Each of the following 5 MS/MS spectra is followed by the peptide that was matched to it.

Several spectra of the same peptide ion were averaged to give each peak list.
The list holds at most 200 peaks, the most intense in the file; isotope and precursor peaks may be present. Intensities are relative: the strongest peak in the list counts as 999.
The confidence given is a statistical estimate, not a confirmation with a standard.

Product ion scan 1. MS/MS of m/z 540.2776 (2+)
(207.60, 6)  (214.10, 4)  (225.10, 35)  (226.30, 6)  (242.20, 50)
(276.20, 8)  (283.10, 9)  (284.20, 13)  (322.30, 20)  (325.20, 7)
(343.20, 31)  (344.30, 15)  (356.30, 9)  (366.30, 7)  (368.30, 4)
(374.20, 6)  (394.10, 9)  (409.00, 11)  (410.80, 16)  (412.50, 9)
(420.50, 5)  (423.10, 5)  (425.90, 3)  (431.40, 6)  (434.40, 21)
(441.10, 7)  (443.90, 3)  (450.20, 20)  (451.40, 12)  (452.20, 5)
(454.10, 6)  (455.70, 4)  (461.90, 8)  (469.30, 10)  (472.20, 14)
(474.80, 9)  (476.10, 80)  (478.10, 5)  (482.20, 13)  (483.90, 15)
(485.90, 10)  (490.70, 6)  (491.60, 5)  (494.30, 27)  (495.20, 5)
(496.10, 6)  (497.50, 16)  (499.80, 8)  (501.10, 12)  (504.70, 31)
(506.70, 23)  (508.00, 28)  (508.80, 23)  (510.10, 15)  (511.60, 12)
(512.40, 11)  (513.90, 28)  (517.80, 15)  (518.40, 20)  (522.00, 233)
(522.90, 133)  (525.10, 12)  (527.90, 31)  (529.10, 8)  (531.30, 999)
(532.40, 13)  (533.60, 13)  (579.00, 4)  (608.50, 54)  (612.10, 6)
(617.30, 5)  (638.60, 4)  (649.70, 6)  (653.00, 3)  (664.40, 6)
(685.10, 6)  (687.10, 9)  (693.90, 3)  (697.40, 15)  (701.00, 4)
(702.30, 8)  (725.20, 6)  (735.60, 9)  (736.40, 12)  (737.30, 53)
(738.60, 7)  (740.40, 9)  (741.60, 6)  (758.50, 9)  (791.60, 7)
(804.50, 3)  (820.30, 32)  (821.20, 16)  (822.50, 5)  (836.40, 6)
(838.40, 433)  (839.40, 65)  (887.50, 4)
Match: IQTESAQFR
Match probability: 0.99
Other contenders: none in contention
PTMs: none; Share of listed intensity explained: 57%; Protein: t-SNARE affecting a late Golgi compartment protein 2 (tlg2, Q9P6P1)
Fragment matches:
322.30  y2+
450.20  y3+
737.30  y6+
838.40  y7+
242.20  b2+
343.20  b3+
820.30  y7-H2O+
225.10  b2-NH3+
531.30  precursor-H2O++
821.20  y7-H2O+ M+1
839.40  y7+ M+1

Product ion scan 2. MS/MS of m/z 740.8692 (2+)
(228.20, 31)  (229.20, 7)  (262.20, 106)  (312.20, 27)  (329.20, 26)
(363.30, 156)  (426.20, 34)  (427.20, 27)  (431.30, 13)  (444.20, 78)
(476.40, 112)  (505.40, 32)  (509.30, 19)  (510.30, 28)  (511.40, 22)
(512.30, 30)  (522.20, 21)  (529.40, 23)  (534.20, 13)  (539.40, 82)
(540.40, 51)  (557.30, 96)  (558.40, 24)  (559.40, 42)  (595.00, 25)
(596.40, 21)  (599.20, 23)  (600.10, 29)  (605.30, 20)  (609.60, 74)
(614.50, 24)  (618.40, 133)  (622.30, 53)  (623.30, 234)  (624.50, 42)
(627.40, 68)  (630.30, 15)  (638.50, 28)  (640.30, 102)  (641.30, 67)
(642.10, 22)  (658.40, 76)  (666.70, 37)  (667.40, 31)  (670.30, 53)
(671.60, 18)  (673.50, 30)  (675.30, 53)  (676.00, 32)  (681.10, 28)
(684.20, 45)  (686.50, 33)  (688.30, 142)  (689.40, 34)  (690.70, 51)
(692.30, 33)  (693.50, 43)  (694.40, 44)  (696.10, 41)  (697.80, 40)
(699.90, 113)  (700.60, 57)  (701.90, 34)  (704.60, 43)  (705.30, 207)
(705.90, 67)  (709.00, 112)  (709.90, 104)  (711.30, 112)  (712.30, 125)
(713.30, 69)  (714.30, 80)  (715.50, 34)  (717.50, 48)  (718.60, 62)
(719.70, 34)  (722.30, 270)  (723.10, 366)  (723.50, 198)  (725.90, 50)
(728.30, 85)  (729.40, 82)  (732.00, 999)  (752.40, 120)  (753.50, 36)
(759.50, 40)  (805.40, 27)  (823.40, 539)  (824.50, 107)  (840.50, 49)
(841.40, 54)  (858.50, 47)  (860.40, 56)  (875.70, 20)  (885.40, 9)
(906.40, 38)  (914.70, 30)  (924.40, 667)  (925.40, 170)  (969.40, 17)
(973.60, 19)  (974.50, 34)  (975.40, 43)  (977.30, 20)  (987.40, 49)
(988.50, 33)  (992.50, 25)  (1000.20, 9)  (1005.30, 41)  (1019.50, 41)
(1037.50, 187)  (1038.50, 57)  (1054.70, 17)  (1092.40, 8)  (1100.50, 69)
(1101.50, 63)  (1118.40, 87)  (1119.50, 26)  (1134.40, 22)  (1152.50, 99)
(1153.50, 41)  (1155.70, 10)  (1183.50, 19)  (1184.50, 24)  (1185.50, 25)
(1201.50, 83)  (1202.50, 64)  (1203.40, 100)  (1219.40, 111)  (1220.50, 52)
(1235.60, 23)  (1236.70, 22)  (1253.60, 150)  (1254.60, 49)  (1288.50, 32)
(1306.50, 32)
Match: LNTDLTAEM[Oxidation]ITSR
Match probability: 0.99
Other contenders: none in contention
PTMs: oxidation on M9; Share of listed intensity explained: 55%; Protein: Phenylalanine--tRNA ligase alpha subunit (frs2, O42870)
Fragment matches:
262.20  y2+
363.30  y3+
476.40  y4+
623.30  y5+
752.40  y6+
823.40  y7+
924.40  y8+
1037.50  y9+
1152.50  y10+
1253.60  y11+
228.20  b2+
329.20  b3+
444.20  b4+
557.30  b5+
658.40  b6+
729.40  b7+
858.50  b8+
1118.40  b10+
605.30  y5-H2O+
805.40  y7-H2O+
906.40  y8-H2O+
1019.50  y9-H2O+
1235.60  y11-H2O+
618.40  y11-H2O++
312.20  b3-NH3+
426.20  b4-H2O+
539.40  b5-H2O+
640.30  b6-H2O+
711.30  b7-H2O+
712.30  b7-NH3+
840.50  b8-H2O+
841.40  b8-NH3+
987.40  b9-H2O+
1100.50  b10-H2O+
1201.50  b11-H2O+
732.00  precursor-H2O++
558.40  b5+ M+1
713.30  b7-NH3+ M+1
753.50  y6+ M+1
824.50  y7+ M+1
925.40  y8+ M+1
1038.50  y9+ M+1
1119.50  b10+ M+1
1153.50  y10+ M+1
1236.70  y11-H2O+ M+1
1254.60  y11+ M+1

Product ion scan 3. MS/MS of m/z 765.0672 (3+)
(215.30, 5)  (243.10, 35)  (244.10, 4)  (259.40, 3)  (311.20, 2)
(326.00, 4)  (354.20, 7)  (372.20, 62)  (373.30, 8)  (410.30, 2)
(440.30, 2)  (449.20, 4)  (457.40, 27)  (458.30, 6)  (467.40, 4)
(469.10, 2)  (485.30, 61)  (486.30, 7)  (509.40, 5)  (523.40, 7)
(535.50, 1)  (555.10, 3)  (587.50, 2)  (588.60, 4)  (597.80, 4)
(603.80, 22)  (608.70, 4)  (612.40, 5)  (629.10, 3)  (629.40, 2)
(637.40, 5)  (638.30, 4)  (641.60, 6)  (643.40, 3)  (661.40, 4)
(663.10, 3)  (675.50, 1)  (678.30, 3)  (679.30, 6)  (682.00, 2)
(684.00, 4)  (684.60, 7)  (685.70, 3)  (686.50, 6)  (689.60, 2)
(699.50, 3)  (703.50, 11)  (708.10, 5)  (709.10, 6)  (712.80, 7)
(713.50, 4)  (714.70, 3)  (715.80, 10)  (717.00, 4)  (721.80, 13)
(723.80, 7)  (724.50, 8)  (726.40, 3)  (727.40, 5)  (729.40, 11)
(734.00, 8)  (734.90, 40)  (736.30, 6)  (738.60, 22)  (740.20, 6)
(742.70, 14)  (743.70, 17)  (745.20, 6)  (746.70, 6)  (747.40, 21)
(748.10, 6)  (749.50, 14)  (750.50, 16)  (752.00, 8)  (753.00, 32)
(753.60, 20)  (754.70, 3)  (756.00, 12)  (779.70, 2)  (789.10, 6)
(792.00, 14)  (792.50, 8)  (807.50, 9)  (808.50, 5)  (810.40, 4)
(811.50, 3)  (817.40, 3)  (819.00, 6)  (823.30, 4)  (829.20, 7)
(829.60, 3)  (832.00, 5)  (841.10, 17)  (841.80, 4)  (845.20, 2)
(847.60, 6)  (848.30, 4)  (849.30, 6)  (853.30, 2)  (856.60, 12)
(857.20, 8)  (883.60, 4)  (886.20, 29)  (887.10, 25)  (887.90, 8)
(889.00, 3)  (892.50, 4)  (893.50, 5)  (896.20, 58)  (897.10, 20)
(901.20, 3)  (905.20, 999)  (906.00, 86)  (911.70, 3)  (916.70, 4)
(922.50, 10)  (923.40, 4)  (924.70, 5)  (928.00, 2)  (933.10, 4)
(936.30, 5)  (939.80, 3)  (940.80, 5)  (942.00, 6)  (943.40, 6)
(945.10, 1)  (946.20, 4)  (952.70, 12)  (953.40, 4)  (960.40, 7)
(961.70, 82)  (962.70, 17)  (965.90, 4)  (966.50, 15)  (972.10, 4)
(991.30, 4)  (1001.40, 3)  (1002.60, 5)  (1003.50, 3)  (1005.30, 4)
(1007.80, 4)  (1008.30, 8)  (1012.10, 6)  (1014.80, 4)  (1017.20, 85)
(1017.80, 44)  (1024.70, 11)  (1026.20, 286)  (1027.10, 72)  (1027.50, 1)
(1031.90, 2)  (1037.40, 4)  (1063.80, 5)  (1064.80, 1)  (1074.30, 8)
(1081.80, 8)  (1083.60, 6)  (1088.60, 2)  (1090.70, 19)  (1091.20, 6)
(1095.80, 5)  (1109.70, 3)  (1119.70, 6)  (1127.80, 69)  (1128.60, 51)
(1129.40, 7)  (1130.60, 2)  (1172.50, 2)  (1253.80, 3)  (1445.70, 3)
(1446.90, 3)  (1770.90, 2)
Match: QISQYSGPRKHDALVKYM[Oxidation]R
Match probability: 0.90
Other contenders: none in contention
PTMs: oxidation on M18; Share of listed intensity explained: 56%; Protein: Putative protein disulfide-isomerase C1F5.02 (SPAC1F5.02, Q10057)
Fragment matches:
485.30  y3+
243.10  y3++
1026.20  y17++
457.40  b4+
734.90  b13++
905.20  b16++
603.80  b16+++
747.40  b7-NH3+
1127.80  b10-H2O+
896.20  b16-H2O++
1017.20  b9+ or y17-H2O++
458.30  b4+ M+1
486.30  y3+ M+1

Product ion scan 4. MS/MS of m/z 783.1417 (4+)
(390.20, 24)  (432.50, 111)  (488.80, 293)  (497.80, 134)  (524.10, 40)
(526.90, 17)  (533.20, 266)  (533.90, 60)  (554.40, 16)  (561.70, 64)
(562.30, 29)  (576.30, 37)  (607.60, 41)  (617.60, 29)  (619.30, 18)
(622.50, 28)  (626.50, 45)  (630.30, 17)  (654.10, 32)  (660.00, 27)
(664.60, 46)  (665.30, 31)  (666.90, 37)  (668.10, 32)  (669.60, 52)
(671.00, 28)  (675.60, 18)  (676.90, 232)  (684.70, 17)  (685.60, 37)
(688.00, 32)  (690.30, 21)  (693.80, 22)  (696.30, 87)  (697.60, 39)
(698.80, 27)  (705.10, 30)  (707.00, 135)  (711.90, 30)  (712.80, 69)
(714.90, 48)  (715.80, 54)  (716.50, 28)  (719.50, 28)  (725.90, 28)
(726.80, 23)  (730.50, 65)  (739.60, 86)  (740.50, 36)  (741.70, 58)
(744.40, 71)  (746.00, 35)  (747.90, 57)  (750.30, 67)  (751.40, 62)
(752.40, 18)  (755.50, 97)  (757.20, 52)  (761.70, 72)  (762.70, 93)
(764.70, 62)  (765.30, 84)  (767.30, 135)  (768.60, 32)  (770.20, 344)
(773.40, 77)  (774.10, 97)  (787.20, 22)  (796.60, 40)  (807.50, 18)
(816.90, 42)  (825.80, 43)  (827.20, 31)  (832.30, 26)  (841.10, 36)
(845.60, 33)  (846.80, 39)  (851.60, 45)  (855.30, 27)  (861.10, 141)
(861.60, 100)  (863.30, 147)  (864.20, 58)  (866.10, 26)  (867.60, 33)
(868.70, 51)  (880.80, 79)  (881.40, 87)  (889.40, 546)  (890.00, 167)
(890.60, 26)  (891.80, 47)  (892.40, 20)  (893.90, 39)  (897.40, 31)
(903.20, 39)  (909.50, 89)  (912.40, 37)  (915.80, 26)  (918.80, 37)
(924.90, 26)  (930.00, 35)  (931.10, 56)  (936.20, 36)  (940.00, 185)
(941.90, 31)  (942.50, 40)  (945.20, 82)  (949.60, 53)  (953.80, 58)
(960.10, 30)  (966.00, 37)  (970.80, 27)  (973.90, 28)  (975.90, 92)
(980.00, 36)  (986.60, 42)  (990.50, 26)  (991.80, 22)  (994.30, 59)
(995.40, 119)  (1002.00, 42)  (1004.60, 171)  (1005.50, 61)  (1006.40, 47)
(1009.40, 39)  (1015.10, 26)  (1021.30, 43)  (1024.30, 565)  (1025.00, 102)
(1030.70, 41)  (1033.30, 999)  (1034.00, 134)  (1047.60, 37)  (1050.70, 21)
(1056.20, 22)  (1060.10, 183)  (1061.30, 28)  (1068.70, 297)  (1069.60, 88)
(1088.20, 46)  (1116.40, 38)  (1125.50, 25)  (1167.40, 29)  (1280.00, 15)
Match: M[Oxidation]IEDAGFTLAGETGYETLSFGIAAIHTGIK
Match probability: 0.90
Other contenders: none in contention
PTMs: oxidation on M1; Share of listed intensity explained: 32%; Protein: 2-methoxy-6-polyprenyl-1,4-benzoquinol methylase, mitochondrial (coq5, P87230)
Fragment matches:
739.60  y7+
861.10  y16++
889.40  y17++
940.00  y18++
1004.60  y19++
1033.30  y20++
1068.70  y21++
390.20  b3+
576.30  b5+
881.40  b8+
1024.30  y20-H2O++
863.30  b8-H2O+
740.50  y7+ M+1
864.20  b8-H2O+ M+1

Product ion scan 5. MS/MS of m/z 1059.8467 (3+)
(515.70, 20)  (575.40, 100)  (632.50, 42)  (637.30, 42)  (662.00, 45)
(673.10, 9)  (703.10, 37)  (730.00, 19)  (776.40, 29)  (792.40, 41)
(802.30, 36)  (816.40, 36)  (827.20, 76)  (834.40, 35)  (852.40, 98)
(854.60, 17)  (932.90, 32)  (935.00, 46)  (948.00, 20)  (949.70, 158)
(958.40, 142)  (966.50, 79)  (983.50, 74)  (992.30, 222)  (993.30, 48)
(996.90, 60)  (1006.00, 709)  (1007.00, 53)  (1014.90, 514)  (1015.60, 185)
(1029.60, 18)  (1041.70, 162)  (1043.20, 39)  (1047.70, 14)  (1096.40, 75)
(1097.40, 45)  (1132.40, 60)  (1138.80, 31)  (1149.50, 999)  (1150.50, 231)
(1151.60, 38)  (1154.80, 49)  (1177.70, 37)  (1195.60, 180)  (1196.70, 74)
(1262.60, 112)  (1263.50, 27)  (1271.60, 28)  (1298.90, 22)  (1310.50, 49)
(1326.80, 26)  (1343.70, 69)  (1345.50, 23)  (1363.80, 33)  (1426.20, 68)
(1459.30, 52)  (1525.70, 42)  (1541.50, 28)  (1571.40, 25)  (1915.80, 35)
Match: NLVGDQLNEIVDSQC[Carbamidomethyl]ETLPSLSEFDINK
Match probability: 0.90
Other contenders: none in contention
PTMs: carbamidomethylation on C15; Share of listed intensity explained: 75%; Protein: Uncharacterized protein C4C5.01 (SPAC4C5.01, O14165)
Fragment matches:
852.40  y7+
1149.50  y10+
575.40  y10++
1262.60  y11+
1363.80  y12+
992.30  y17++
1041.70  y18++
1426.20  y25++
983.50  b9+
1096.40  b10+
1195.60  b11+
1310.50  b12+
1525.70  b14+
1915.80  b17+
958.40  b17++
1014.90  b18++
1271.60  b23++
1459.30  b26++
966.50  b9-NH3+
949.70  b17-H2O++
1006.00  b18-H2O++
1097.40  b10+ M+1
1150.50  y10+ M+1
1196.70  b11+ M+1
1263.50  y11+ M+1

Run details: Origin (species): Schizosaccharomyces pombe. Which fragmentation method? CID. Fragments were measured at unit resolution, so match them within 0.5 m/z.